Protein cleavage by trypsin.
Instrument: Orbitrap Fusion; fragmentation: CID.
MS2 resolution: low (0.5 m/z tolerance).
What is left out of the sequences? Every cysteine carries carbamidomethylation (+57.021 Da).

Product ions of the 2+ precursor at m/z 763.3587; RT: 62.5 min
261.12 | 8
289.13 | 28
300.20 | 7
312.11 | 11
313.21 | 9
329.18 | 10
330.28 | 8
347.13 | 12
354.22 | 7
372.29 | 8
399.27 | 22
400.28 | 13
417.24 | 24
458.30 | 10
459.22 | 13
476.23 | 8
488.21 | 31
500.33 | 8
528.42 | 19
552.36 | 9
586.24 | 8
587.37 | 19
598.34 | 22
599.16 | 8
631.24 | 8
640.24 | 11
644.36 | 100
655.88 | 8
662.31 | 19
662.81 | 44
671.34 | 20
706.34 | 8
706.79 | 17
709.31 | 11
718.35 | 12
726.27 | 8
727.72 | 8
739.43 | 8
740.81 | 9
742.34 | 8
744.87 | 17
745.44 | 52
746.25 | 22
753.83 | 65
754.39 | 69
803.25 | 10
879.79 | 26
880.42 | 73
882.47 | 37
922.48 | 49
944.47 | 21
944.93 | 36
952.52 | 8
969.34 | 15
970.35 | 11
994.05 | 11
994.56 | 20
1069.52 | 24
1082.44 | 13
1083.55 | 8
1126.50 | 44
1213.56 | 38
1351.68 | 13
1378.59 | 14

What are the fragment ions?
y2 = 312.11 | y3 = 459.22 | y5 = 587.37 | y6 = 644.36 | y8 = 922.48 | y9 = 1069.52 | y10 = 1126.50 | y11 = 1213.56 | y12^2 = 671.34 | y13^2 = 706.79 | b3 = 313.21 | b4 = 400.28 | b8 = 882.47 | b13 = 1351.68 | y7-17 = 742.34 | b6-18 = 586.24 | a4 = 372.29 | a7 = 739.43 | precursor-18^2 = 754.39

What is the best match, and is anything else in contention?
LAQSGFYDGGAFHR (prob. 0.99)

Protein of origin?
Peptidyl-prolyl cis-trans isomerase (AB1Y20_010174, A0AB34K772), residues 92 to 105.